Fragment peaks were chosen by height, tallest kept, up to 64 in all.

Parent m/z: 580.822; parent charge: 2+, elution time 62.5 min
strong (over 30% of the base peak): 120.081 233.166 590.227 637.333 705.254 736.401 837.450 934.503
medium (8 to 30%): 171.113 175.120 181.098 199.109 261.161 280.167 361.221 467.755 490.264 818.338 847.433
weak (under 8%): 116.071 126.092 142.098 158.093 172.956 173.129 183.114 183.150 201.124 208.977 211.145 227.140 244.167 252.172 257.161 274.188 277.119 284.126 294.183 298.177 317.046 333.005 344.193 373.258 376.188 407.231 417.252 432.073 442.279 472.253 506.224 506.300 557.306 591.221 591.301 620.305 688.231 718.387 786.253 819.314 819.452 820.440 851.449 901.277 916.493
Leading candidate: (ac)-ALPTVFESVR
Confidence: 99%
Modified residues: acetylation on the N-terminus
Molecular formula: C53H85N13O16
Calculated monoisotopic mass: 1159.6237 Da
Share of listed intensity explained: 60%
Backbone bonds with an ion: 8 of 9
From protein: Kelch-like protein 40 (KLHL40, Q2TBA0)
Location: 216-225
Residues the ladder does not order: A1-L2
Fragment annotation:
  120.081 immonium F
  158.093 y1-NH3
  171.113 int. PT-CO
  173.129 int. TV-CO
  175.120 y1
  181.098 int. PT-H2O
  183.114 int. TV-H2O
  183.150 int. LP-CO
  199.109 int. PT
  201.124 int. TV
  211.145 int. LP
  227.140 b2
  257.161 y2-NH3
  274.188 y2
  277.119 int. FE
  280.167 int. PTV-H2O
  298.177 int. PTV
  344.193 y3-NH3
  361.221 y3
  376.188 int. VFE
  407.231 b4-H2O
  467.755 y8^2+
  472.253 y4-H2O
  490.264 y4
  506.300 b5-H2O
  620.305 y5-NH3
  637.333 y5
  718.387 y6-H2O
  736.401 y6
  837.450 y7
  916.493 y8-H2O
  934.503 y8

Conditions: The sample originates from Homo sapiens. Digested with trypsin. Peptide fragmentation: HCD.